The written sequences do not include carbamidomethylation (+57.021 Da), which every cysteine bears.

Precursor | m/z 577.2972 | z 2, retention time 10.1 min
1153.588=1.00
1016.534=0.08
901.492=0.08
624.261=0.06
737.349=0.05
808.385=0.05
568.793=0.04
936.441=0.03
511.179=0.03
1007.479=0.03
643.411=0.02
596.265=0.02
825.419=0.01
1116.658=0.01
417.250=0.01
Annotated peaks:
- 417.250: y4
- 643.411: y6 +IL
- 901.492: y8 +EE
- 1016.534: y9 +D
- 511.179: b4
- 624.261: b5 +I
- 737.349: b6 +L
- 808.385: b7 +A
- 936.441: b8 +Q
- 1007.479: b9 +A
- 596.265: a5
- 568.793: p-NH3(2+)
- 1153.588: p
Proposed peptides:
1. HDEEILAQAK (99%)
Mods: none
Theoretical neutral mass: 1152.5775 Da
Matched intensity: 98%
Neutral mass: 1152.580 Da
Residues whose order the peaks leave open: none

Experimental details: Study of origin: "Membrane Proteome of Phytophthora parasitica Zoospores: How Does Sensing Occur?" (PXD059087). Sample origin: Phytophthora nicotianae. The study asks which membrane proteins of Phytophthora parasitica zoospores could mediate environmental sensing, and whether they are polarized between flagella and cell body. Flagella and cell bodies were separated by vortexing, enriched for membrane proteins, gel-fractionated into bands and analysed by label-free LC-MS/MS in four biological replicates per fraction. Conditions of this sample: material: zoospore flagella membrane fraction; time: zoospore stage; medium: V8 liquid medium, then 2% water agar for 7 days, zoospores released in water; extract: membrane-enriched (Mem-PER), SDS-PAGE gel band in-gel tryptic digest. The sample was digested using trypsin. MS used: timsTOF Pro.